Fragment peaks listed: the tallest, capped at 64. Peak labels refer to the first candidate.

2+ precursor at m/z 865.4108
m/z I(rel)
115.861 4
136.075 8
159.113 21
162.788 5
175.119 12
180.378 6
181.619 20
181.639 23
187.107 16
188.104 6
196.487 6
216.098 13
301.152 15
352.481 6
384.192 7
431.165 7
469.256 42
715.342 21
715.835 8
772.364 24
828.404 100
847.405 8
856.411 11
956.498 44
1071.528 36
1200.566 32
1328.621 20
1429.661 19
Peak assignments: 175.119 = y1 +R, 469.256 = y3 +FF, 828.404 = y6 +PFD, 956.498 = y7 +K, 1071.528 = y8 +D, 1200.566 = y9 +E, 1328.621 = y10 +Q, 1429.661 = y11 +T, 715.342 = y11 2+, 772.364 = y12 2+ +N, 187.107 = b2 +SV, 301.152 = b3 +N, 384.192 = b4-H2O, 159.113 = a2, 856.411 = prec-H2O 2+, 188.104 = internal-NT-CO, 216.098 = internal-NT
Putative peptide: SVNTQEDKPFDFFR
ID confidence: 0.99
Other contenders: none in contention
Molecular formula: C78H112N20O25 | Calculated mass: 1728.8107 Da | Share of listed intensity explained: 81% | Bonds covered: 9 of 13 | Peptide ends: one end was not made by the enzyme

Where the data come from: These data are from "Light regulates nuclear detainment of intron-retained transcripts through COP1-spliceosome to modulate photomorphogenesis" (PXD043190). The material is from Arabidopsis thaliana. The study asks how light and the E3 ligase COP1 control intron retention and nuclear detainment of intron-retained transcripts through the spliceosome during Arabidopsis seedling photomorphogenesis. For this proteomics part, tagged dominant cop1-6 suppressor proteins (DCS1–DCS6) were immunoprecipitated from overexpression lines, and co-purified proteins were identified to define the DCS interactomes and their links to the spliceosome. Recorded for this sample: genotype: DCS1 overexpression (YFP tag); treatment: immunoprecipitation bait DCS1 (YFP tag). Proteolytic enzyme: trypsin. Run on Orbitrap Fusion, fragmented with HCD.